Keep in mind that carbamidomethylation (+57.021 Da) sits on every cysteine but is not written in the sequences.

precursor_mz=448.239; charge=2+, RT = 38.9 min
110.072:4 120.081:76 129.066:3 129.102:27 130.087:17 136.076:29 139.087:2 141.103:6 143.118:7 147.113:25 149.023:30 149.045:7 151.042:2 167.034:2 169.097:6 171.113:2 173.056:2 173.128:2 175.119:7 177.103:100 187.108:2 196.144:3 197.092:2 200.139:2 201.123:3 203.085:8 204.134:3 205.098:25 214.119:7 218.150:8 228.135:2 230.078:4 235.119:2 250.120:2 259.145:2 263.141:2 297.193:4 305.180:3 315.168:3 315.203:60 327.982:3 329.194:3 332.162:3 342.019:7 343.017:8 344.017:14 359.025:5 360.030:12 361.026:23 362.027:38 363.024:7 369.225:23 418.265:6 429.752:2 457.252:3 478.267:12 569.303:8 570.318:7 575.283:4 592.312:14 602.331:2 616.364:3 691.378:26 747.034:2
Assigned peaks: y1 at 147.113, y2 at 218.150, y3 at 315.203, y4 at 478.267, y5 at 592.312, y6 at 691.378, b2 at 205.098, y1-18 at 129.102, y1-17 at 130.087, y2-18 at 200.139, y2-17 at 201.123, y3-18 at 297.193, y5-17 at 575.283, a2 at 177.103, internal PA-28 at 141.103, internal PA at 169.097, internal VN at 214.119, internal YPA at 332.162, imm(F) at 120.081, imm(Y) at 136.076
Possible peptides:
1. GFVNYPAK, very strong
Mods: none; Chemical formula: C43H62N10O11; Monoisotopic mass: 894.4600 Da; Backbone bonds with an ion: 6 of 7; Source protein: Beta-2-glycoprotein 1 (APOH, P02749); Organism: Homo sapiens; Neutral mass: 894.463 Da

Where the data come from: The sample was prepared from Homo sapiens. The method of fragmentation was HCD.